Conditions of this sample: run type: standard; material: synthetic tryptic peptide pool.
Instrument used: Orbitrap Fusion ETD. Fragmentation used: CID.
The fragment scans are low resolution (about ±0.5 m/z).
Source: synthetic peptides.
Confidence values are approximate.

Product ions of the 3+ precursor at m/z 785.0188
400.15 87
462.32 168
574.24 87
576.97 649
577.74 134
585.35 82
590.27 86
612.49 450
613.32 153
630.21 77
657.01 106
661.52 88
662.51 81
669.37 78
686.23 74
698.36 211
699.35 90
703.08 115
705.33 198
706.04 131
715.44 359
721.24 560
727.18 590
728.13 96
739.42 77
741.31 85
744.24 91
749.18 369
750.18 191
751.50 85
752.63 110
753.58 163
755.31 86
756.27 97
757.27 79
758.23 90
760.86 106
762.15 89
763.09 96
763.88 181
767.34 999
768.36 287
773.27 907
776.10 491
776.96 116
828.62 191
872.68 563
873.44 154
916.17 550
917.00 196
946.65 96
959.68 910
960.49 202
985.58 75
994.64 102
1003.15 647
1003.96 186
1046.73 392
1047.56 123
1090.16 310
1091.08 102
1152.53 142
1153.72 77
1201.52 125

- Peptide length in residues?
  Its length is 23 residues.

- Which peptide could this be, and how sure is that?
  SSSSSSSC[Carbamidomethyl]SSSVAPSQHLQPM[Oxidation]AK [firm]

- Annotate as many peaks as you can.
  462.32 y4; 590.27 y5; 1152.53 y10; 576.97 y10^2; 612.49 y11^2; 705.33 y13^2; 749.18 y14^2; 872.68 y16^2; 916.17 y17^2; 959.68 y18^2; 1003.15 y19^2; 669.37 y19^3; 1046.73 y20^2; 1090.16 y21^2; 727.18 y21^3; 756.27 y22^3; 1201.52 b13; 946.65 b19^2; 686.23 y6-NH3; 1153.72 y10 M+1

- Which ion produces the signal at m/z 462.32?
  The ion observed at m/z 462.32 is y4. It represents the last 4 residues (PMAK), charge 1+.